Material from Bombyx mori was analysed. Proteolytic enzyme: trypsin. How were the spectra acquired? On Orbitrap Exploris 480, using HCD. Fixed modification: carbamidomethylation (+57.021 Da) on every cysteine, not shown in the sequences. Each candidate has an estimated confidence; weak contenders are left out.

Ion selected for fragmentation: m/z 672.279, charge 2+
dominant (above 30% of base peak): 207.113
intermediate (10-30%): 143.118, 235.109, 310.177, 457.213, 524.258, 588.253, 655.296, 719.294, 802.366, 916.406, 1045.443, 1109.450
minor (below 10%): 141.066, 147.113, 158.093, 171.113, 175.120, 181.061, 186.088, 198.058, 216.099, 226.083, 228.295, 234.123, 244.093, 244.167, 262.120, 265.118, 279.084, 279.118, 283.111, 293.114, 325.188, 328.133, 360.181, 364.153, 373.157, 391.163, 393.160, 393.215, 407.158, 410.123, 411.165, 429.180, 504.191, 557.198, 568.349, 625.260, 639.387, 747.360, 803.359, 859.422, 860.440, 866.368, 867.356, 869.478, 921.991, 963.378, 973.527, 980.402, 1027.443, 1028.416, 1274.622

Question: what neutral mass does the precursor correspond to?
Applying (m/z − 1.00728) × 2 yields 1342.543 Da.

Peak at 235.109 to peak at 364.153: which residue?
The spacing of 129.044 matches glutamate (E), whose residue mass is 129.043.

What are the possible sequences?
AYENFMMM[+15.9949]YK - 0.95

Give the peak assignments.
147.113: y1, 310.177: y2, 457.213: y3, 588.253: y4, 719.294: y5, 866.368: y6, 980.402: y7, 1109.450: y8, 235.109: b2, 364.153: b3, 625.260: b5, 393.215: y3-CH4SO, 524.258: y4-CH4SO, 655.296: y5-CH4SO, 802.366: y6-CH4SO, 916.406: y7-CH4SO, 963.378: y7-NH3, 207.113: a2, 216.099: int EN-CO, 226.083: int EN-H2O, 234.123: int NF-CO, 244.093: int EN, 262.120: int NF, 265.118: int YE-CO, 279.084: int MM[+15.9949], 279.118: int FM, 293.114: int YE, 391.163: int ENF, 393.160: int NFM, 407.158: int YEN, 410.123: int MMM[+15.9949], 557.198: int FMMM[+15.9949]

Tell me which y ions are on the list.
y1, y2, y3, y4, y5, y6, y7 and y8.

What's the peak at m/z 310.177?
That peak, m/z 310.177, is y2: the last 2 residues (YK), charge 1+.

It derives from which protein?
Arylphorin (100862800, G9I6Y1), residues 75 to 84; number of other genes with the same peptide: 1.